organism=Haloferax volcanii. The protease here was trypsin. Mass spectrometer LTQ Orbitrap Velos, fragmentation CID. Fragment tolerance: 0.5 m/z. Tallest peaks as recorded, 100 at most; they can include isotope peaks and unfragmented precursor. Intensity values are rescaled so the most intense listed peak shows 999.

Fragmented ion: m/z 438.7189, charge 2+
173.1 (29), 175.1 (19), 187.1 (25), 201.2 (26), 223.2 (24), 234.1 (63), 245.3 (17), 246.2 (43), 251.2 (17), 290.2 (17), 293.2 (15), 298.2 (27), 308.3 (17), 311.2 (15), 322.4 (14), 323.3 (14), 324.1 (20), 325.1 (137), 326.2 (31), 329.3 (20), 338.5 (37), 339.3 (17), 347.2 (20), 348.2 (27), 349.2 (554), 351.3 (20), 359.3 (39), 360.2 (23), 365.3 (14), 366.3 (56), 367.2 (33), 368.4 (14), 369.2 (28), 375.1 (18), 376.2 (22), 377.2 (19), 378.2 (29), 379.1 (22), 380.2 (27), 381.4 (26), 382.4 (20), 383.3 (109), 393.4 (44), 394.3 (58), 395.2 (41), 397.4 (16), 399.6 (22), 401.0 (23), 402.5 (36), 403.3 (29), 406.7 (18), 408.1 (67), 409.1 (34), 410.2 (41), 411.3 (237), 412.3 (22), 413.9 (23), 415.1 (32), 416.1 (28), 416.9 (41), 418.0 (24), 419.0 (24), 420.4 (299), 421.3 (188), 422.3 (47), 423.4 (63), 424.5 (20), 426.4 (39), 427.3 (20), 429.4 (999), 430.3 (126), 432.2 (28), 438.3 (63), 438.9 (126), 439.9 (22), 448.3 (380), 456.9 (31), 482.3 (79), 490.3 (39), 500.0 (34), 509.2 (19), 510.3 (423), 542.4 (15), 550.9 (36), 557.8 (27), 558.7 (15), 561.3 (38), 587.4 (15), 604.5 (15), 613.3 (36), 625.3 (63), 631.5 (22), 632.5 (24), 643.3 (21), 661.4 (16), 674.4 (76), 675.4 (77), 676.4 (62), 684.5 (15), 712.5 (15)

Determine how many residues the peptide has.
8 residues in total.

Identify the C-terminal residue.
Residue: lysine (K).

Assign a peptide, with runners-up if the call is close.
EADLVDSK
Estimated probability: 98%

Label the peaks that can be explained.
a2 at 173.1, b2 at 201.2, y2 at 234.1, b3-H2O at 298.2, y3 at 349.2, b4-H2O at 411.3, b4-H2O 13C at 412.3, y4 at 448.3, b5-H2O at 510.3, y5 at 561.3, b6-H2O at 625.3, b6 at 643.3